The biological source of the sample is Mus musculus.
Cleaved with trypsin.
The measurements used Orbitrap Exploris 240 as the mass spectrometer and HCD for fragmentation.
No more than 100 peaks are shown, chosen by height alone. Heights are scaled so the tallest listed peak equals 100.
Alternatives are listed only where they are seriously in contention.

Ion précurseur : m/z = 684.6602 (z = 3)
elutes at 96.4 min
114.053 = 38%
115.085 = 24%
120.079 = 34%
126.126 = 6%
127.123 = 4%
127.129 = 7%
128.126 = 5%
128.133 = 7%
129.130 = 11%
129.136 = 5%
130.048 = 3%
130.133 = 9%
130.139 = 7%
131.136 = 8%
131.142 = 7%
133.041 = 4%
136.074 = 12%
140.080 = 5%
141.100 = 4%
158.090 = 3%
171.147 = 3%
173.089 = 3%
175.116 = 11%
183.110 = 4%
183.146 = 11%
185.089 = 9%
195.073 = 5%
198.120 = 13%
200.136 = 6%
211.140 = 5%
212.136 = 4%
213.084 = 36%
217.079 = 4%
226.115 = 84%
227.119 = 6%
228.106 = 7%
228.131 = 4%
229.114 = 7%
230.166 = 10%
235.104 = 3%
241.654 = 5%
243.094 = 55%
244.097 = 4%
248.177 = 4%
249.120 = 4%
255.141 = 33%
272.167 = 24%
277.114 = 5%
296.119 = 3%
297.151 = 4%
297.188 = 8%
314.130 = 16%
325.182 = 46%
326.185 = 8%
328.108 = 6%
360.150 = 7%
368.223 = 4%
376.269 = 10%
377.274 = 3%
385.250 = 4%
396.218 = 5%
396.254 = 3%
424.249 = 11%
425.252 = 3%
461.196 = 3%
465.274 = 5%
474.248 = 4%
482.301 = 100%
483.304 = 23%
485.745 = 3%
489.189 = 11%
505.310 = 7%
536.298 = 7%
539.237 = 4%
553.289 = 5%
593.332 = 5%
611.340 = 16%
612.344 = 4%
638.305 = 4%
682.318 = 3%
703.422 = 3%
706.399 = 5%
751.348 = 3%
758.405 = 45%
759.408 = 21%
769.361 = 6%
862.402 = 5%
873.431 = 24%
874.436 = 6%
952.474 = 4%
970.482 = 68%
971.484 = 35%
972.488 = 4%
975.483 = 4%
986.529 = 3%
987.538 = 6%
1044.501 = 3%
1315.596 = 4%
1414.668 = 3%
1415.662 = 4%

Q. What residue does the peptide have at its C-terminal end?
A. Arginine, symbol R.

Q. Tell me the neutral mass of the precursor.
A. It is 2050.959 Da, since (m/z − 1.00728) × 3 gives that value.

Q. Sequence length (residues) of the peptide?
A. Length: 18 residues.

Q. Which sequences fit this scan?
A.
1. (ac)-AEAPQVVETDPDFEPLPR, 99%

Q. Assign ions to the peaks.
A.
mz,ion
114.053,b1
120.079,imm F
126.126,reporter
127.123,reporter
127.129,reporter
128.126,reporter
128.133,reporter
129.130,reporter
129.136,reporter
130.133,reporter
130.139,reporter
131.136,reporter
131.142,reporter
158.090,y1-NH3
175.116,y1
183.146,internal PL-CO
185.089,internal DP-CO
198.120,internal PQ-CO
200.136,internal QV-CO
211.140,internal PL
213.084,internal DP
217.079,internal TD
226.115,internal PQ
227.119,internal PQ iso1
228.131,internal QV
229.114,internal VE
241.654,y4^2
243.094,b2
244.097,b2 iso1
249.120,internal FE-CO
255.141,y2-NH3
272.167,y2
277.114,internal FE
296.119,b3-H2O
297.151,internal APQ
314.130,b3
325.182,internal PQV
326.185,internal PQV iso1
328.108,internal DPD
360.150,internal PDF
368.223,y3-NH3
385.250,y3
396.218,internal APQV
424.249,internal PQVV
425.252,internal PQVV iso1
465.274,y4-NH3
482.301,y4
483.304,y4 iso1
485.745,y8^2
489.189,internal PDFE
539.237,b5
553.289,internal PQVVE
593.332,y5-H2O
611.340,y5
612.344,y5 iso1
638.305,b6
758.405,y6
759.408,y6 iso1
873.431,y7
874.436,y7 iso1
952.474,y8-H2O
970.482,y8
971.484,y8 iso1
972.488,y8 iso2
1315.596,y11
1414.668,y12
1415.662,y12 iso1

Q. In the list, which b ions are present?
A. b1, b2, b3, b5 and b6.

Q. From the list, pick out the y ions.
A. y1, y2, y3, y4, y5, y6, y7, y8, y11 and y12.

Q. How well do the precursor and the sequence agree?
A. Calculated m/z 684.6689 implies an error of -12.6 ppm.

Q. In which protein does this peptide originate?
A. Forkhead box protein O1 (Foxo1, Q9R1E0), residues 2 to 19.